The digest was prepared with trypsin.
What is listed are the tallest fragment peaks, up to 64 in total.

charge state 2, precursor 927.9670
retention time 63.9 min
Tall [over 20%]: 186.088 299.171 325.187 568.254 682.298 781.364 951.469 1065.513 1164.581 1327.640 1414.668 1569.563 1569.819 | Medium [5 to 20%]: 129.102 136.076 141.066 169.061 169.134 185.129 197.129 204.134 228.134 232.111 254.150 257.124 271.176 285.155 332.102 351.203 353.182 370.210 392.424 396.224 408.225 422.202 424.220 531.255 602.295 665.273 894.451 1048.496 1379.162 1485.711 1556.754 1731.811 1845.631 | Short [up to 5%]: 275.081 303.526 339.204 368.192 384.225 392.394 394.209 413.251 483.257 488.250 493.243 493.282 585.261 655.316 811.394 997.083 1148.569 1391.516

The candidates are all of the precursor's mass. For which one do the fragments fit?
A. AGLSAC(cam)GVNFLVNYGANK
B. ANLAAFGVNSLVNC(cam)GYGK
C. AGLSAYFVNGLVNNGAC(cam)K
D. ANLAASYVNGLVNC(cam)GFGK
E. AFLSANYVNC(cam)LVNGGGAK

Answer: D
b and y ion matches: 0 for A, 8 for B, 0 for C, 17 for D and 0 for E.

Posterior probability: 0.99
Fragment ions:
- 204.134: y2
- 351.203: y3
- 408.225: y4
- 568.254: y5
- 682.298: y6
- 781.364: y7
- 894.451: y8
- 951.469: y9
- 1065.513: y10
- 1164.581: y11
- 1327.640: y12
- 1414.668: y13
- 1485.711: y14
- 1556.754: y15
- 186.088: b2
- 299.171: b3
- 370.210: b4
- 129.102: y1-H2O
- 665.273: y6-NH3
- 1048.496: y10-NH3
- 169.061: b2-NH3
- 353.182: b4-NH3
- 424.220: b5-NH3
- 271.176: a3
- 185.129: int LA
- 228.134: int NL
- 275.081: int NC(cam)
- 285.155: int NGL
- 332.102: int NC(cam)G
- 384.225: int VNGL
- 136.076: imm Y